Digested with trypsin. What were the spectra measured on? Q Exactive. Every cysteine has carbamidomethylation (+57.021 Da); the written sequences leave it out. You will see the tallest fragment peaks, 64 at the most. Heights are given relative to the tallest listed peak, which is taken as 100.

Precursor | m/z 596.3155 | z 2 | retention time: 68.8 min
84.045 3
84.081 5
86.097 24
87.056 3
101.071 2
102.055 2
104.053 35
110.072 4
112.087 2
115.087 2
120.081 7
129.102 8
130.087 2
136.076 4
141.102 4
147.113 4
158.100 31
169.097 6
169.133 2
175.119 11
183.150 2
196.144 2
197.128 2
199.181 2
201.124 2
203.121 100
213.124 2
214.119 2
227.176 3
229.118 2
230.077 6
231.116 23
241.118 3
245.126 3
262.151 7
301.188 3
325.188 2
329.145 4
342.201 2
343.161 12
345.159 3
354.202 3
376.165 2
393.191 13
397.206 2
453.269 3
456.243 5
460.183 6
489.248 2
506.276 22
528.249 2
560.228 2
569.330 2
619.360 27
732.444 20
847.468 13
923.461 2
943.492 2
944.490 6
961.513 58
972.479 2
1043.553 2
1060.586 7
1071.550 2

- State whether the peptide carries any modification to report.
  None.

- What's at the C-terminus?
  Residue: arginine (R).

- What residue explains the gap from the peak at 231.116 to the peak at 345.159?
  A residue mass of 114.043, that of asparagine (N), matches the observed gap of 114.043.

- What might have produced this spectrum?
  1. MVNDLLLMSR 99%

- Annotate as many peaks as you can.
  203.121 (a(2)) | 961.513 (y(8)) | 104.053 (imm. M) | 619.360 (y(5)) | 86.097 (imm. L/I) | 231.116 (b(2)) | 506.276 (y(4)) | 732.444 (y(6)) | 847.468 (y(7)) | 393.191 (y(3)) | 343.161 (internal NDL) | 175.119 (y(1)) | 1060.586 (y(9)) | 262.151 (y(2)) | 230.077 (internal ND) | 944.490 (y(8)-NH3) | 460.183 (b(4)) | 456.243 (internal NDLL) | 329.145 (internal VND) | 345.159 (b(3)) | 245.126 (y(2)-NH3) | 87.056 (imm. N) | 227.176 (internal LL) | 229.118 (internal DL) | 201.124 (internal DL-CO) | 376.165 (y(3)-NH3) | 214.119 (internal VN) | 112.087 (imm. R-NH3) | 1043.553 (y(9)-NH3) | 342.201 (internal DLL) | 489.248 (y(4)-NH3) | 199.181 (internal LL-CO)